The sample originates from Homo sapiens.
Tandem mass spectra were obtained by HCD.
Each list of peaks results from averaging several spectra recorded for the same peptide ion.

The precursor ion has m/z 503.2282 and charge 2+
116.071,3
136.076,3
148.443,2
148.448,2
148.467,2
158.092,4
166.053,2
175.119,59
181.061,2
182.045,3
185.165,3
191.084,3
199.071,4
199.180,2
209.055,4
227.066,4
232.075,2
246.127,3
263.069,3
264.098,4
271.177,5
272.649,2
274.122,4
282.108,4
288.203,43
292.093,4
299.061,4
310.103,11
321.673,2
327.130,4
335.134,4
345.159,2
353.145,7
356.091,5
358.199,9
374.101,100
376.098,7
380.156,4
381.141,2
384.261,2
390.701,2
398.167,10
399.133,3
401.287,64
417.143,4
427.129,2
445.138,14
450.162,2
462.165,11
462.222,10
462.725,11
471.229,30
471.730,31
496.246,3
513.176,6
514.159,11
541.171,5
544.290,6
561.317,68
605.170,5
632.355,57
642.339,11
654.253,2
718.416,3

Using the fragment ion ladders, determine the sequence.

The precursor ion (m/z 503.2282, charge 2+) has a neutral mass of 1004.442 Da.

y ladder as read from the C-terminus, with water plus a proton (19.018) as the base:
y1 175.119: +156.101 = R
y2 288.203: +113.084 = L/I
y3 401.287: +113.084 = L/I
y? 561.317: +160.030 = a gap that fits C + G (order open)
y? 632.355: +71.038 = A
MH+ minus the last y ion: 373.09 = an unread stretch

Series: b; read from: N-terminus; start: a proton (1.007):
b? 227.066: +226.059 = an unread stretch
b? 374.101: +147.035 = M(+15.99)
b? 445.138: +71.037 = A
b? 605.170: +160.032 = a gap that fits C + G (order open)
Final b -> MH+ less water: 382.27 = an unread stretch

Combined: [226.059]M(ox)A[160.032]LLR. These steps give only the mass of each gap. Any L could be I.

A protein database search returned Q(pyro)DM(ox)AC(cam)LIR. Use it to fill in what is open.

Gap 226.059 -> Q(pyro)D (226.059)
Gap 160.032 -> C(cam) (160.031)
Peptide mass: 1004.442 Da (calculated).

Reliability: almost certain
Peak assignments: 175.119 (y1), 288.203 (y2), 401.287 (y3), 561.317 (y4), 632.355 (y5), 227.066 (b2), 374.101 (b3), 445.138 (b4), 605.170 (b5), 158.092 (y1-NH3), 271.177 (y2-NH3), 384.261 (y3-NH3), 544.290 (y4-NH3), 272.649 (y4-NH3++), 209.055 (b2-H2O), 310.103 (b3-CH4SO), 356.091 (b3-H2O), 381.141 (b4-CH4SO), 427.129 (b4-H2O), 541.171 (b5-CH4SO), 654.253 (b6-CH4SO), 199.071 (a2), 417.143 (a4), 471.229 (p-CH4SO++), 232.075 (int AC(cam)), 246.127 (int C(cam)L-CO), 263.069 (int DM(ox)), 274.122 (int C(cam)L), 345.159 (int AC(cam)L), 471.730 (p-CH4SO++ iso1)